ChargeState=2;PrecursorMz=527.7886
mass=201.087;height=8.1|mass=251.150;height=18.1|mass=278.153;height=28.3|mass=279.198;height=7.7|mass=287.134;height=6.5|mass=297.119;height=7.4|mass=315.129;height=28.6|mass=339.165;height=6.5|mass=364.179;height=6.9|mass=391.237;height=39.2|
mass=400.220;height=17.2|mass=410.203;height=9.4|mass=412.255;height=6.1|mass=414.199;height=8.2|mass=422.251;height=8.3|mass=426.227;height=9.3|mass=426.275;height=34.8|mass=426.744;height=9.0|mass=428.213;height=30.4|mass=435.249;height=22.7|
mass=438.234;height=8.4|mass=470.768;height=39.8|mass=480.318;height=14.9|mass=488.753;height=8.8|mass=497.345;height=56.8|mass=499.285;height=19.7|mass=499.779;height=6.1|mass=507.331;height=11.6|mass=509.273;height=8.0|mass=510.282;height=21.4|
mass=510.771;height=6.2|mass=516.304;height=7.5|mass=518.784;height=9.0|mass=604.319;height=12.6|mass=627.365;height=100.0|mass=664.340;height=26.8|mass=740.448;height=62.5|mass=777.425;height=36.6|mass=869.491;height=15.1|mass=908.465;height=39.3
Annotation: y2 +MK = 278.153, y3 +L = 391.237, y5 +VH = 627.365, y6 +I = 740.448, y7 +E = 869.491, y7²⁺ = 435.249, y8²⁺ +A = 470.768, b4 = 315.129, b5 +I = 428.213, b7 +VH = 664.340, b8 +L = 777.425, b9 +M = 908.465, y4-H2O = 510.282, b4-H2O = 297.119, b5-H2O = 410.203, b6-H2O = 509.273, a4 = 287.134, a5 = 400.220, precursor-H2O²⁺ = 518.784, AE internal = 201.087, HL internal = 251.150
Peptide call: GGAEIVHLMK (99%)
Molecular formula: C46H79N13O13S
Calculated monoisotopic mass: 1053.5641 Da
Precursor mass error: -1.4 ppm
Matched intensity: 70%
Cleavages seen: 7 of 9
Measured neutral mass: 1053.563 Da
Peptide ends: one end was not made by the enzyme
Stretches of unproven order: V6-H7

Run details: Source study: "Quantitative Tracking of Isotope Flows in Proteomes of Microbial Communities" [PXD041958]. Experimental condition: organism: acid mine drainage microbial community; material: biofilm; time: time point 0; setting: laboratory bioreactor, 40 °C, aerobic. Digestion of the proteins employed trypsin. Which instrument and fragmentation? LTQ Orbitrap Velos and CID.